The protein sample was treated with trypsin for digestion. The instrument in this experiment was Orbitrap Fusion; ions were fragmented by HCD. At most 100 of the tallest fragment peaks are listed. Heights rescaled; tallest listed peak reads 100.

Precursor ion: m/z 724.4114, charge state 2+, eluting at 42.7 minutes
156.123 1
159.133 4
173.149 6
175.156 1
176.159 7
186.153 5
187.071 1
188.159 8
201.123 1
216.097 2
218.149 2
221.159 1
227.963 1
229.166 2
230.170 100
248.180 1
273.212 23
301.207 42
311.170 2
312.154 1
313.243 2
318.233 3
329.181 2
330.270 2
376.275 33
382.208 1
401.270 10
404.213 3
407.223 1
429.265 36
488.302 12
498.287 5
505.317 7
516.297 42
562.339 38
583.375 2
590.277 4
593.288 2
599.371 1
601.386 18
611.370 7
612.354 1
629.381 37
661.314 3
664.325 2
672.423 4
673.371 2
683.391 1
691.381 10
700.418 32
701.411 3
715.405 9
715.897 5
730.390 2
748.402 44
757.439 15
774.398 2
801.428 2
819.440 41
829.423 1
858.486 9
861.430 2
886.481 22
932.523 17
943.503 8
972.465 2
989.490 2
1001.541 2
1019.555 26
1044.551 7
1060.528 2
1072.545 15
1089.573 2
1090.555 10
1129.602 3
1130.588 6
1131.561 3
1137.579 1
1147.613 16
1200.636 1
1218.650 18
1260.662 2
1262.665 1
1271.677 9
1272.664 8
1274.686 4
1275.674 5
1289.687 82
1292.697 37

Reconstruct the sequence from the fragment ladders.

Precursor m/z 724.4114 at 2+ works out to 1446.808 Da neutral mass.

y ladder (C-terminus first), start = water + proton (19.018):
y1 376.275: +357.257 = K(+229.16)
y2 505.317: +129.042 = E
y3 562.339: +57.022 = G
y4 691.381: +129.042 = E
y5 748.402: +57.021 = G
y6 819.440: +71.038 = A
y7 932.523: +113.083 = L/I
y8 1019.555: +87.032 = S
y9 1147.613: +128.058 = Q
Remainder from the last y ion to MH+: 300.20 = A with the terminal +229.16

b series, read from the N-terminus, beginning at a proton (1.007):
b1 301.207: +300.200 = A with the terminal +229.16
b2 429.265: +128.058 = Q
b3 516.297: +87.032 = S
b4 629.381: +113.084 = L/I
b5 700.418: +71.037 = A
b6 757.439: +57.021 = G
b7 886.481: +129.042 = E
b8 943.503: +57.022 = G
b9 1072.545: +129.042 = E
MH+ less water exceeds the last b ion by 357.26, corresponding to K(+229.16)

matched_peptide = (+229.16)-AQSLAGEGEK(+229.16); calculated_mass = 1446.808 Da. Caveat: nothing in these steps tells L from I.

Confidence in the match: 99%
Peak identities: 376.28: y1; 505.32: y2; 562.34: y3; 691.38: y4; 748.40: y5; 819.44: y6; 932.52: y7; 1019.56: y8; 1147.61: y9; 301.21: b1; 429.27: b2; 516.30: b3; 629.38: b4; 700.42: b5; 757.44: b6; 886.48: b7; 943.50: b8; 1072.55: b9; 673.37: y4-H2O; 730.39: y5-H2O; 801.43: y6-H2O; 1001.54: y8-H2O; 1129.60: y9-H2O; 1130.59: y9-NH3; 498.29: b3-H2O; 611.37: b4-H2O; 612.35: b4-NH3; 683.39: b5-NH3; 273.21: a1; 401.27: a2; 488.30: a3; 601.39: a4; 672.42: a5; 858.49: a7; 1044.55: a9; 715.41: p-H2O++; 715.90: p-NH3++; 187.07: internal-GE; 201.12: internal-SL; 216.10: internal-QS; 311.17: internal-QSL-H2O; 329.18: internal-QSL; 230.17: intact tag